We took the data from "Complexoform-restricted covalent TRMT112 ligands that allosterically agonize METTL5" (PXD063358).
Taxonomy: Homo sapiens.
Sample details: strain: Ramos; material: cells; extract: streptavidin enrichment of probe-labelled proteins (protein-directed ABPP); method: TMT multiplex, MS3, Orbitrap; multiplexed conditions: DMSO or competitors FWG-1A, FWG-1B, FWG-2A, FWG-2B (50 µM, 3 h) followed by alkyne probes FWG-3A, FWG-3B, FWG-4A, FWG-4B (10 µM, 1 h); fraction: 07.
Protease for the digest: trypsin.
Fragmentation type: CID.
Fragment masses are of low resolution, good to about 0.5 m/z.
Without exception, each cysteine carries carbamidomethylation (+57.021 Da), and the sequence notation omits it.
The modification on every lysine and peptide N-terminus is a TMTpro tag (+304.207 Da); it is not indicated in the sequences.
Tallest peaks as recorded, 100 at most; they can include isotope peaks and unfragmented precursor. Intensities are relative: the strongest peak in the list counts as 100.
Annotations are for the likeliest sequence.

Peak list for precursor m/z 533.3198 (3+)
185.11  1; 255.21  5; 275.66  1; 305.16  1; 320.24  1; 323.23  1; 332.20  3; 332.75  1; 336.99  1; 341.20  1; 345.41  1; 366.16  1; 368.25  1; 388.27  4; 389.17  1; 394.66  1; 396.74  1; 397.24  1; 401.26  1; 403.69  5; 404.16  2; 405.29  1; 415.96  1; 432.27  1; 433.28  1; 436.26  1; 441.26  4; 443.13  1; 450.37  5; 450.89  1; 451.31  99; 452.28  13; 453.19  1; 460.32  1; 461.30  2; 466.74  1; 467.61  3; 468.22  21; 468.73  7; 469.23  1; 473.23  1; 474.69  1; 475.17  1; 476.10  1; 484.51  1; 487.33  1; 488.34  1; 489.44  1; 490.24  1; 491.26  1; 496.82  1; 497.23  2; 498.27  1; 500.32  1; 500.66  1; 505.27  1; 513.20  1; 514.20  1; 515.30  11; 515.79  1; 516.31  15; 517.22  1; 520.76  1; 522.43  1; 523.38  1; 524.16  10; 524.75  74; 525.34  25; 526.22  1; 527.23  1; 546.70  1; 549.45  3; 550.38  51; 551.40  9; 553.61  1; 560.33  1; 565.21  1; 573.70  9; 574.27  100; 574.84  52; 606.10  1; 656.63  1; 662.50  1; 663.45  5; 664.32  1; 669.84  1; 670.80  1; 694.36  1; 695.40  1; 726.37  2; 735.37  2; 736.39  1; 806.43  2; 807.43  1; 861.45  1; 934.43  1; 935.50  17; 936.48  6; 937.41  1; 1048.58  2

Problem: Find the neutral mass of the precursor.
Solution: With 1.00728 as the proton mass, (m/z − 1.00728) × 3 = 1596.938 Da.

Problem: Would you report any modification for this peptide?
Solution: None to report.

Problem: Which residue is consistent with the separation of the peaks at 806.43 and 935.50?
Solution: gap=129.07; residue=glutamate (E); residue mass=129.04

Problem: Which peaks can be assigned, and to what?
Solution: y1+ (451.31), y2+ (550.38), y3+ (663.45), y3++ (332.20), y7++ (525.34), b2+ (549.45), b5+ (806.43), b5++ (403.69), b6+ (935.50), b6++ (468.73), b7++ (524.75), b8++ (574.27), y1+ iso1 (452.28), y2+ iso1 (551.40), b5+ iso1 (807.43), b6+ iso1 (936.48)

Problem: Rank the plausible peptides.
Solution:
* LMDAAELVK: firm